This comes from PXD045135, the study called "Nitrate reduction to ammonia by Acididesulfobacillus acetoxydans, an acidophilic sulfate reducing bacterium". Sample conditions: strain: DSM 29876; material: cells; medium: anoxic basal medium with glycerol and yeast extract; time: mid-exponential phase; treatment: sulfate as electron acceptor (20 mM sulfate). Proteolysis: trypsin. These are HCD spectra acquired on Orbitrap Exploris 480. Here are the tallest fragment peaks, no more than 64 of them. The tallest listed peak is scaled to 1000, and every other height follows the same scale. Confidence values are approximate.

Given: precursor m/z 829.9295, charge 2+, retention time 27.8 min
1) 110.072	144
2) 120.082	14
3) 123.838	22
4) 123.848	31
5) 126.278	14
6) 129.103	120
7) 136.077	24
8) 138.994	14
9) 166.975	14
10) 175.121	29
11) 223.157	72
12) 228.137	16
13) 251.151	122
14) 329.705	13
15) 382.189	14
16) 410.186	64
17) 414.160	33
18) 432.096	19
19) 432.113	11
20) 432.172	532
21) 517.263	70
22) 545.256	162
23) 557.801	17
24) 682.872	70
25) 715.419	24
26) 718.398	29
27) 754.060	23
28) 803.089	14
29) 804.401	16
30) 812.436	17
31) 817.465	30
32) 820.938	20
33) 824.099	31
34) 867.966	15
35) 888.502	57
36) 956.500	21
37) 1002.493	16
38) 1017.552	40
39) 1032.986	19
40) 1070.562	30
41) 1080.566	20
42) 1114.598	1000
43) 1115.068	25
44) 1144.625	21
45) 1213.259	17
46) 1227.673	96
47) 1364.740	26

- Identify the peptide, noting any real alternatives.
  - YMHLPEAVITTPMR (99%)

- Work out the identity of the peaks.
  175.121 y1 +R; 718.398 y6; 817.465 y7 +V; 888.502 y8 +A; 1017.552 y9 +E; 1114.598 y10 +P; 557.801 y10++; 1227.673 y11 +L; 1364.740 y12 +H; 682.872 y12++; 432.172 b3 +YMH; 545.256 b4 +L; 414.160 b3-H2O; 517.263 a4; 223.157 HL-CO internal; 251.151 HL internal; 110.072 imm(H); 136.077 imm(Y)

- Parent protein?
  Glycine--tRNA ligase beta subunit (glyS, A0A8S0VYY1), residues 267 to 280.

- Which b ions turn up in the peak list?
  b3 and b4.

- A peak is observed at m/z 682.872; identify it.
  What appears at m/z 682.872 is y12++, namely the last 12 residues (HLPEAVITTPMR), charge 2+.

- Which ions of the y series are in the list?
  y1, y6, y7, y8, y9, y10, y11 and y12.